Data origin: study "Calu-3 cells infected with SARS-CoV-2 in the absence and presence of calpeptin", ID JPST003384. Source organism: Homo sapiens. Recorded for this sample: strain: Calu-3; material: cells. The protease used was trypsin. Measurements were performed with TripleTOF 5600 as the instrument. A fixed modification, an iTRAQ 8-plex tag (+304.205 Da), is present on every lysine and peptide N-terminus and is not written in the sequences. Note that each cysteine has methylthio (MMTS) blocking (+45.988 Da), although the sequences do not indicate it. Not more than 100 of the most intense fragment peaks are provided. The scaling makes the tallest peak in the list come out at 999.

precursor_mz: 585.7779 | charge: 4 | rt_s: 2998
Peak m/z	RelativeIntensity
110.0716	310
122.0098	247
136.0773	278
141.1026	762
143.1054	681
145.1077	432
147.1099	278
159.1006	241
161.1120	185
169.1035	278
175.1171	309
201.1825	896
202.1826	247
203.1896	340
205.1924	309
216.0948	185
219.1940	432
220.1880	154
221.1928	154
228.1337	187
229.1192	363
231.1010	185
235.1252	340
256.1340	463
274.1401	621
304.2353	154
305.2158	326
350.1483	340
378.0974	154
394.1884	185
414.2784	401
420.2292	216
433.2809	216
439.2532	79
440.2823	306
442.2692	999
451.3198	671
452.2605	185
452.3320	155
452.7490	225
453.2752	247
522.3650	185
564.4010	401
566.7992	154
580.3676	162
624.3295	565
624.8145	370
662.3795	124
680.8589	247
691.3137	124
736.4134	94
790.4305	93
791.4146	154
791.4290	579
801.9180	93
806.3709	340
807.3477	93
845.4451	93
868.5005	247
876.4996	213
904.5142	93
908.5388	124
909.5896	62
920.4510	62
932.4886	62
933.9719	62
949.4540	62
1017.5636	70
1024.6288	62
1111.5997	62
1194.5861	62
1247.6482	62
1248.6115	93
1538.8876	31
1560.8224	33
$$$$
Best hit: HPHDIIDDINSGAVECPAS
Confidence in the match: 99%
Elemental formula: C91[13C]7H154N27[15N]O34S2
Error: -0.2 ppm
Backbone bonds with an ion: 9 of 18
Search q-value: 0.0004
Source protein: Large ribosomal subunit protein uL11 (RPL12, P30050)
Residues: 147-165
Protein's organism: Homo sapiens
Precursor neutral mass: 2339.082 Da
Peak identities: 110.0716 [immonium H], 228.1337 [internal-GAV], 256.1340 [y3-H2O], 274.1401 [y3], 350.1483 [internal-PHD], 414.2784 [a1], 442.2692 [b1], 452.7490 [b5(2+)], 566.7992 [b7(2+)], 624.3295 [b8(2+)], 680.8589 [b9(2+)], 791.4146 [b4], 845.4451 [b13(2+)], 1017.5636 [b6], 1247.6482 [b8]